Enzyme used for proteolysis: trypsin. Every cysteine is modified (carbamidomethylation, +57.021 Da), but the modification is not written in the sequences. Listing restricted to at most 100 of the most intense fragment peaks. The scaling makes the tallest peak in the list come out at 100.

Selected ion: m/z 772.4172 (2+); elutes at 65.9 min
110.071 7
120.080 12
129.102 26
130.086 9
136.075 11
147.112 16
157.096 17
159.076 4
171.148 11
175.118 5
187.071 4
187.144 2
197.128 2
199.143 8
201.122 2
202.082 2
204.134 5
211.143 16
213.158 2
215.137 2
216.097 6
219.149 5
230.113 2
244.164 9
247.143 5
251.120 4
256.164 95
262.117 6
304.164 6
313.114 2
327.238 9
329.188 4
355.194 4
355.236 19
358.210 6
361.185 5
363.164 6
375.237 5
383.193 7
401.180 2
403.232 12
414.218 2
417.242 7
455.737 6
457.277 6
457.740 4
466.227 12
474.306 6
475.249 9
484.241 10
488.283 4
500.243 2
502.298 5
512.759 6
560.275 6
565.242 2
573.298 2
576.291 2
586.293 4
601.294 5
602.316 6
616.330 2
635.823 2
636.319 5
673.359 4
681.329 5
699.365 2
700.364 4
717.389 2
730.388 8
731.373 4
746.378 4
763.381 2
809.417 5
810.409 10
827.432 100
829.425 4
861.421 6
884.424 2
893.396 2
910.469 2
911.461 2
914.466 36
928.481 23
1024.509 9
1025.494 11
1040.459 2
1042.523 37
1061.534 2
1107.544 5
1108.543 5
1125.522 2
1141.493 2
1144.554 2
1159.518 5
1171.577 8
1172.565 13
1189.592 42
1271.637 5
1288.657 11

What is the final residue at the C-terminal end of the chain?
Lysine, K.

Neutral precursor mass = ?
Taking the proton mass 1.00728 off the m/z and then multiplying by 2 gives 1542.820 Da.

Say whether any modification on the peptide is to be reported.
No, none to report.

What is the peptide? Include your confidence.
GVVVFNTPGANANGVK
Posterior probability: 0.99

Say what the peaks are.
827.432 = y9; 256.164 = b3; 1189.592 = y12; 1042.523 = y11; 129.102 = a2; 928.481 = y10; 355.236 = b4; 157.096 = b2; 147.112 = y1; 1172.565 = y12-NH3; 120.080 = immonium F; 1288.657 = y13; 1025.494 = y11-NH3; 171.148 = int(VV-CO); 810.409 = y9-NH3; 130.086 = y1-NH3; 1024.509 = y11-H2O; 327.238 = a4; 199.143 = int(VV); 1171.577 = y12-H2O; 417.242 = y4; 474.306 = a5; 216.097 = int(NT); 363.164 = int(FNT); 455.737 = y10-H2O²⁺; 512.759 = y11-H2O²⁺; 262.117 = int(FN); 636.319 = y13-NH3²⁺; 361.185 = int(VFN); 247.143 = int(VF); 219.149 = int(VF-CO); 502.298 = b5; 1271.637 = y13-NH3; 700.364 = b7-NH3; 673.359 = y7; 586.293 = y12-H2O²⁺; 488.283 = y5; 414.218 = y9²⁺; 635.823 = y13-H2O²⁺; 910.469 = y10-H2O; 717.389 = b7; 911.461 = y10-NH3

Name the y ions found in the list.
y1, y4, y5, y7, y9, y10, y11, y12 and y13.

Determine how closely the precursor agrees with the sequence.
A theoretical m/z of 772.4150 puts the error at +2.9 ppm.

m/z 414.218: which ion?
m/z 414.218 is identified as y9²⁺, representing the last 9 residues (PGANANGVK), charge 2+.

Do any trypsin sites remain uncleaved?
None.